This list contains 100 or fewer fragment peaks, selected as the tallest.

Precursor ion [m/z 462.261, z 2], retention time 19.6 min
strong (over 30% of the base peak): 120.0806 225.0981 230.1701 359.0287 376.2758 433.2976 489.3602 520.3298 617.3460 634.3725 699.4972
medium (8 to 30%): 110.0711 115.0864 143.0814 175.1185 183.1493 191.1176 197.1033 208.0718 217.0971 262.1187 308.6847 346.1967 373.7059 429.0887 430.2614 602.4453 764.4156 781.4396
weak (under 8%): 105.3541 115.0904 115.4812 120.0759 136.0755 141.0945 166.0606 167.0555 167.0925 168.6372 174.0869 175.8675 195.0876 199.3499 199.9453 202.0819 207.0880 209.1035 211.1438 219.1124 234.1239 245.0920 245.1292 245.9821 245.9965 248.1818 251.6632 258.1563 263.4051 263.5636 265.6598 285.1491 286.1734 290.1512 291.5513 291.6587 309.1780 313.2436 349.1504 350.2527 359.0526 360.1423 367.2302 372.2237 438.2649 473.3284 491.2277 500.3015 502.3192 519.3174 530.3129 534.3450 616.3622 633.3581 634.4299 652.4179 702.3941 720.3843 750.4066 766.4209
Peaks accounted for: 376.2758 = y1 +K[+229.1629]; 433.2976 = y2 +G; 520.3298 = y3 +S; 634.3725 = y4 +N; 781.4396 = y5 +F; 143.0814 = b2 +AA; 290.1512 = b3 +F; 491.2277 = b5 +NS; 502.3192 = y3-H2O; 616.3622 = y4-H2O; 617.3460 = y4-NH3; 308.6847 = y4-H2O^2; 309.1780 = y4-NH3^2; 764.4156 = y5-NH3; 115.0864 = a2; 174.0869 = int NS-CO; 191.1176 = int AF-CO; 202.0819 = int NS; 219.1124 = int AF; 234.1239 = int FN-CO; 262.1187 = int FN; 349.1504 = int FNS; 120.0806 = imm F; 230.1701 = cleaved tag
Top candidate: AAFNSGK[+229.1629]
Estimated probability: 95%
Mods: a TMT 6/10/11-plex tag on K7
Calculated mass: 922.5075 Da
Cleavages seen: 5 of 6
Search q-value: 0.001
Order not shown by the fragments: none

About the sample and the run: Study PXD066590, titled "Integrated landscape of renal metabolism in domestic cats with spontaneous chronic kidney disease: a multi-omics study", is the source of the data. The specimen is from Felis catus. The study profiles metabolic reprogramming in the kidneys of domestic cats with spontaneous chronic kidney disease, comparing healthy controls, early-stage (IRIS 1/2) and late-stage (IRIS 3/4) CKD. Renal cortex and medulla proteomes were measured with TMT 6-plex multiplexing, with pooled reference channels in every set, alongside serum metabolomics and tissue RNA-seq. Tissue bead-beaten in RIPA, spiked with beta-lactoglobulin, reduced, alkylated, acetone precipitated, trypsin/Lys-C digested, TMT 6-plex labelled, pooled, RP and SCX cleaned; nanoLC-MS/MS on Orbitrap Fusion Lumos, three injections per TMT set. The sample: material: kidney medulla. The proteins were cleaved with trypsin. Instrument | Orbitrap Fusion Lumos.